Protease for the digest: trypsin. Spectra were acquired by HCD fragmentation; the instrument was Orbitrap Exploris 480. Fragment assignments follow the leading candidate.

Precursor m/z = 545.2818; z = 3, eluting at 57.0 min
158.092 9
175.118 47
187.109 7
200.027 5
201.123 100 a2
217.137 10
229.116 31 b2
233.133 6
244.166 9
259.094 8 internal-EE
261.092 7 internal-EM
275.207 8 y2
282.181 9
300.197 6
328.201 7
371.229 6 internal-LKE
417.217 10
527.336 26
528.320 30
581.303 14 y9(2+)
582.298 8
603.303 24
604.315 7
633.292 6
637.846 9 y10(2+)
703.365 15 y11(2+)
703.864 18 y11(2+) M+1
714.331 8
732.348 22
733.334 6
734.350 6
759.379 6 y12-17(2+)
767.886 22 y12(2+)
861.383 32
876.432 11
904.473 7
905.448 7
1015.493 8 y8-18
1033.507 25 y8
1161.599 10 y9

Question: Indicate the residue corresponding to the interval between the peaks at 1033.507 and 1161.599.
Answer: Observed difference: 128.092. Matching residue: lysine (K). Residue mass: 128.095.

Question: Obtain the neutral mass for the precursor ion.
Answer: 1632.824 Da. Working: subtract the proton mass 1.00728 from the m/z, then multiply by 3.

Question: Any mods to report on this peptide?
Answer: No, none to report.

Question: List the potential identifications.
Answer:
1. VEMLKEEEEELKK, very high

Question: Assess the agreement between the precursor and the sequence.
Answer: With a calculated m/z of 545.2833, the error comes to -2.7 ppm.

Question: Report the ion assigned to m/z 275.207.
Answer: At m/z 275.207 the ion is y2, which denotes the last 2 residues (KK), charge 1+.

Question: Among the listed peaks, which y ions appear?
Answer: y2, y8, y9, y10, y11 and y12.

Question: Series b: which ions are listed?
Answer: b2.